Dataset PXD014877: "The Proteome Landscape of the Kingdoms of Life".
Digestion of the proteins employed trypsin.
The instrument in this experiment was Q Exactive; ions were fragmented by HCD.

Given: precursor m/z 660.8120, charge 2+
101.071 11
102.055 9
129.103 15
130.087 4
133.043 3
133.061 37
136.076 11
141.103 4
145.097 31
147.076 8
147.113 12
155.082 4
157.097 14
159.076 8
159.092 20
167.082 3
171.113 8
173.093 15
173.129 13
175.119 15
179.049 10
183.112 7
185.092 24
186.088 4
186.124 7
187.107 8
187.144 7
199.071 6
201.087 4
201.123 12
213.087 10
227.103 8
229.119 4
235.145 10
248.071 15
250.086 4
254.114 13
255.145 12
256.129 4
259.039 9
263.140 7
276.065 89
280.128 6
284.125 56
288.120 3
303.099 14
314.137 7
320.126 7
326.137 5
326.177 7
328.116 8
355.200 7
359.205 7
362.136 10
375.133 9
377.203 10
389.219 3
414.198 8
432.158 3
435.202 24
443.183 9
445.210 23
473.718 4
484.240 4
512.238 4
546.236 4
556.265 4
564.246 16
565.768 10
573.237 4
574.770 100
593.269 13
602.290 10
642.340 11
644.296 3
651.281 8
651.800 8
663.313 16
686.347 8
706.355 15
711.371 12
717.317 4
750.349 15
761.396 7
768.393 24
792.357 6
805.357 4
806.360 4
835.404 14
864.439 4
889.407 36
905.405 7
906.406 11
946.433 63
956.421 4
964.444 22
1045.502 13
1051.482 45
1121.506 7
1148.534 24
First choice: TAPSEELTDTEK
Confidence in the match: 0.99
Modifications: none
Chemical formula: C54H89N13O25
Bonds covered: 7 of 11
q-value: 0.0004
Protein match: Eukaryotic translation initiation factor 4 gamma 3 (EIF4G3, A0A8V0ZAW7)
Protein positions: 614-625
Order taken from the database: T1-A2, L7-D9, T10-E11
Annotated peaks: y1 (147.11), y3 (377.20), y6 (706.36), y7 (835.40), y8 (964.44), y9 (1051.48), y10 (1148.53), y10^2+ (574.77), b2 (173.09), y1-18 (129.10), y1-17 (130.09), y8-18 (946.43), y8-18^2+ (473.72), y10-18^2+ (565.77), b2-18 (155.08), a2 (145.10), internal APS (256.13), internal PSE (314.14), internal PSEEL (556.27), immonium E (102.06)